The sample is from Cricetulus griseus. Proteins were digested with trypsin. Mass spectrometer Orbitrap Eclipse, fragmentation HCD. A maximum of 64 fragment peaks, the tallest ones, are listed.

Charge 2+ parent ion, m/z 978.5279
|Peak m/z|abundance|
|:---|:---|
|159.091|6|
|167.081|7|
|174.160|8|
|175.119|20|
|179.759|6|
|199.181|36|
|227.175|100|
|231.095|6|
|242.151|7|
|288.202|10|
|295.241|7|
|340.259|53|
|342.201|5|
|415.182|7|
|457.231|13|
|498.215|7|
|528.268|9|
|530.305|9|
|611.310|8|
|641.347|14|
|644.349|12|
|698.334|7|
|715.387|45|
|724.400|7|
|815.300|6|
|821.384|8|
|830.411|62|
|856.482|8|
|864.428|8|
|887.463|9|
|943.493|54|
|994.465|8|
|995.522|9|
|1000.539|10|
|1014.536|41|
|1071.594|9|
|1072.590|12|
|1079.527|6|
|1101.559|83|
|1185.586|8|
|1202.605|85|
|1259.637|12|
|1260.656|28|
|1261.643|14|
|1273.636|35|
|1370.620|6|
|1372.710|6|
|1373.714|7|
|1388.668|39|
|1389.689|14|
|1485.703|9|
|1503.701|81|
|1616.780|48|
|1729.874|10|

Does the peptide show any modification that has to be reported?
Nope.

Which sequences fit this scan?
{"LLILDDATSALDANNQLR": "90%"}

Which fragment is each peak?
175.119 (y1), 199.181 (a2), 227.175 (b2), 242.151 (internal QL), 288.202 (y2), 340.259 (b3), 342.201 (internal ILD), 415.182 (internal LDDA), 457.231 (internal ILDD), 530.305 (y4), 644.349 (y5), 715.387 (y6), 830.411 (y7), 943.493 (y8), 995.522 (b10-H2O), 1014.536 (y9), 1101.559 (y10), 1185.586 (y11-NH3), 1202.605 (y11), 1273.636 (y12), 1388.668 (y13), 1485.703 (y14-H2O), 1503.701 (y14), 1616.780 (y15), 1729.874 (y16)

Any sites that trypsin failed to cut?
Missed cleavages: none.